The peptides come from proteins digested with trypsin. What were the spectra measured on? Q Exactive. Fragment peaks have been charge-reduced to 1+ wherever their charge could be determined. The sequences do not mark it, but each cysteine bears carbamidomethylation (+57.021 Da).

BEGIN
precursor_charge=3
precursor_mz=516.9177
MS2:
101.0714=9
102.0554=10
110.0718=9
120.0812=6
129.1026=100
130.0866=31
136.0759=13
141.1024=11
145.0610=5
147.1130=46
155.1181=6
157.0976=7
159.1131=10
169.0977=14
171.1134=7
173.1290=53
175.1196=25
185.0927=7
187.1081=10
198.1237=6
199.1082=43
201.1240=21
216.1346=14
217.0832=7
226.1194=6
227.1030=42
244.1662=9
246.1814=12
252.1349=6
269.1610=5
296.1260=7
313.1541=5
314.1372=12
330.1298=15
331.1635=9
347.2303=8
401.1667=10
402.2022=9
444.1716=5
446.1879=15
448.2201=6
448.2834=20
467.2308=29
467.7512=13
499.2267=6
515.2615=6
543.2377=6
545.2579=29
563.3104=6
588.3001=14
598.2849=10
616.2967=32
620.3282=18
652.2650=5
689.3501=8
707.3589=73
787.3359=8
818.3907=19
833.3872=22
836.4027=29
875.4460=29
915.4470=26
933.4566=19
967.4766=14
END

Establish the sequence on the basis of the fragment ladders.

The precursor ion (m/z 516.9177, charge 3+) has a neutral mass of 1547.731 Da.

Take water plus a proton (19.018) as the start and read the y series from the C-terminus:
y1 147.1130: +128.0952 = K
y2 246.1814: +99.0684 = V
y3 347.2303: +101.0489 = T
y4 448.2834: +101.0531 = T
y5 563.3104: +115.0270 = D
y6 620.3282: +57.0178 = G
y7 707.3589: +87.0307 = S
y8 836.4027: +129.0438 = E
y9 933.4566: +97.0539 = P
The whole peptide (MH+) lies 615.28 above the last y ion, matching an open gap

With a proton (1.007) as the starting point, the b ladder from the N-terminus reads:
b2 216.1346: +215.1273 = possibly K + S (order not shown)
b3 331.1635: +115.0289 = D
b4 446.1879: +115.0244 = D
b5 545.2579: +99.0700 = V
b6 616.2967: +71.0388 = A

Result: <gap 215.1273>DDVAPESGDTTVK, incomplete where a mass is shown.

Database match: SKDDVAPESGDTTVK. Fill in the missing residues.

- SK: calculated 215.127, observed 215.1273
Peptide mass: 1547.731 Da (calculated).

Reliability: 0.99
Assignments:
129.1026	y1-H2O
707.3589	y7
173.1290	internal TV-CO
147.1130	y1
199.1082	b2-NH3
227.1030	internal PE
616.2967	b6
130.0866	y1-NH3
467.2308	y9^2+
836.4027	y8
545.2579	b5
915.4470	y9-H2O
201.1240	internal TV
448.2834	y4
818.3907	y8-H2O
933.4566	y9
620.3282	y6
446.1879	b4
330.1298	internal DDV
588.3001	a6
169.0977	internal AP
216.1346	b2
314.1372	b3-NH3
246.1814	y2
141.1024	internal AP-CO
598.2849	b6-H2O
401.1667	internal DDVA
102.0554	E immonium
331.1635	b3
689.3501	y7-H2O
347.2303	y3
171.1134	internal VA
217.0832	internal ES
563.3104	y5
198.1237	b2-H2O
145.0610	internal SG
313.1541	b3-H2O